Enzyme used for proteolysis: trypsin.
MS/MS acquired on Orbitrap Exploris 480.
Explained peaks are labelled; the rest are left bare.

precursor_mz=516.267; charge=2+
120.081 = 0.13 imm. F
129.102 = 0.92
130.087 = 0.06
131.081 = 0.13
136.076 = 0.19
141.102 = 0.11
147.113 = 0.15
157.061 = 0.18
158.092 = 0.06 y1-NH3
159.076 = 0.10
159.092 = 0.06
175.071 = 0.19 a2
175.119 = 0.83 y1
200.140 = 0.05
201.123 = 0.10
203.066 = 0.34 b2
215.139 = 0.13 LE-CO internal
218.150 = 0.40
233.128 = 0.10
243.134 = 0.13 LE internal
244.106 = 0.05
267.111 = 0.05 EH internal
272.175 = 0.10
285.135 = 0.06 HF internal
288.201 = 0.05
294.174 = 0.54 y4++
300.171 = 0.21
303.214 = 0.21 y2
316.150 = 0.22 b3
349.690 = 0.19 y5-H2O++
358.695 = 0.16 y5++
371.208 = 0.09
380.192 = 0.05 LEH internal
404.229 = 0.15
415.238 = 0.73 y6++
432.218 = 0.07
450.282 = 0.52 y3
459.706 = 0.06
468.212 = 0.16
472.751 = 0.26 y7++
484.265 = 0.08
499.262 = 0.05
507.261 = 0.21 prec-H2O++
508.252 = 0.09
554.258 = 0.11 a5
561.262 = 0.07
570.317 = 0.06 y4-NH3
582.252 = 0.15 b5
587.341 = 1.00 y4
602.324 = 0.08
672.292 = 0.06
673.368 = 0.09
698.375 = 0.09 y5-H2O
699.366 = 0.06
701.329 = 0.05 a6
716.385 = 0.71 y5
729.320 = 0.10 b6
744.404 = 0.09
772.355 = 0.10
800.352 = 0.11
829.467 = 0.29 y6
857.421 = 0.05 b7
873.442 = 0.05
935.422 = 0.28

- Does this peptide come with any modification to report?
  No modifications to list.

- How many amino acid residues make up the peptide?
  The peptide is 8 residues long.

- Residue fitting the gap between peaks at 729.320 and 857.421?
  Spacing 128.101 -> lysine (K), residue mass 128.095.

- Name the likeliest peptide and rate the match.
  SDLEHFKR - high